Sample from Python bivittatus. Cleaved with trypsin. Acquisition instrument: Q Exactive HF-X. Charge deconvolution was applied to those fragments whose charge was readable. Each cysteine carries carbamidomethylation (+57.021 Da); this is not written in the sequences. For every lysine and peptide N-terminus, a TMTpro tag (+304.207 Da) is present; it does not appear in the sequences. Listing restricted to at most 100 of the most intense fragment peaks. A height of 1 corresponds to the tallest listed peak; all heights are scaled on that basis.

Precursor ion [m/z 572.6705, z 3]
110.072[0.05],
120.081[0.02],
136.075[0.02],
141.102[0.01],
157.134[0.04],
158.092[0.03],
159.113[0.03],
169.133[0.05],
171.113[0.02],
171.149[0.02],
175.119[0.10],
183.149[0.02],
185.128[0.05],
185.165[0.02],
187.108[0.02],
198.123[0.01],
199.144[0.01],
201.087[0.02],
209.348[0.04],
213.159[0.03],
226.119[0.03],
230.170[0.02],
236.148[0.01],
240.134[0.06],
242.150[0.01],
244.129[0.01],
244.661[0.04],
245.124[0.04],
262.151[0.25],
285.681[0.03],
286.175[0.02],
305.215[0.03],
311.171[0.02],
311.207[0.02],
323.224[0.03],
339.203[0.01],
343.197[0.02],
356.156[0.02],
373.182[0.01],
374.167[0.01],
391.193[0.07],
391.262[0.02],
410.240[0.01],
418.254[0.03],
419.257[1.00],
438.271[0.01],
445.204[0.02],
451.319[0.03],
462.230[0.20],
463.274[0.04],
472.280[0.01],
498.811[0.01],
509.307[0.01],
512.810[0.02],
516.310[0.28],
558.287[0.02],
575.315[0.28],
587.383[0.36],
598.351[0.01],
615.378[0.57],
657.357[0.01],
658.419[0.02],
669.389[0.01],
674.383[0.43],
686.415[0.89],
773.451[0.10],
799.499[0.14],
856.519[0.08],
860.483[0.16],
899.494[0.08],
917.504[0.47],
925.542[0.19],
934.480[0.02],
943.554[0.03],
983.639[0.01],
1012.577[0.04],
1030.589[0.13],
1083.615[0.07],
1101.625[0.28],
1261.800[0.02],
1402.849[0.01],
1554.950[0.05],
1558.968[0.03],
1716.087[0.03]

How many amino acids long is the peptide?
It contains 14 residues.

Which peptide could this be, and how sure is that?
NPVALGSVVLAESR, firm

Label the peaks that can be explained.
419.257 (b1+), 686.415 (b4+), 615.378 (b3+), 917.504 (y9+), 674.383 (y6+), 587.383 (a3+), 516.310 (b2+), 575.315 (y5+), 1101.625 (y11+), 262.151 (y2+), 462.230 (y4+), 925.542 (b7-H2O+), 860.483 (y8+), 799.499 (b5+), 1030.589 (y10+), 175.119 (y1+), 773.451 (y7+), 856.519 (b6+), 899.494 (y9-H2O+), 1083.615 (y11-H2O+), 391.193 (y3+), 185.128 (int(AL)), 157.134 (int(AL-CO)), 1012.577 (y10-H2O+), 245.124 (y2-NH3+), 305.215 (intact tag), 226.119 (int(GSV-H2O)), 158.092 (y1-NH3+), 213.159 (int(VL)), 159.113 (int(SV-CO)), 943.554 (b7+), 658.419 (a4+), 391.262 (a1+), 343.197 (int(GSVV)), 185.165 (int(VL-CO)), 187.108 (int(SV)), 558.287 (y5-NH3+), 286.175 (int(SVV)), 445.204 (y4-NH3+), 171.149 (int(VV-CO)), 171.113 (int(VA)), 201.087 (int(AE)), 244.129 (int(GSV)), 374.167 (y3-NH3+), 199.144 (int(VV)), 657.357 (y6-NH3+), 242.150 (int(ALG)), 598.351 (b3-NH3+), 669.389 (b4-NH3+), 438.271 (int(PVALG)), 373.182 (y3-H2O+)

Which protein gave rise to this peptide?
Acyl-coenzyme A thioesterase THEM4 (THEM4, A0A9F2N6E3), residues 183 to 196.

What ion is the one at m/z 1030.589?
m/z 1030.589 corresponds to y10+, i.e. the last 10 residues (LGSVVLAESR), charge 1+.

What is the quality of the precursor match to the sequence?
The m/z should be 572.6707 in theory, so the error is -0.3 ppm.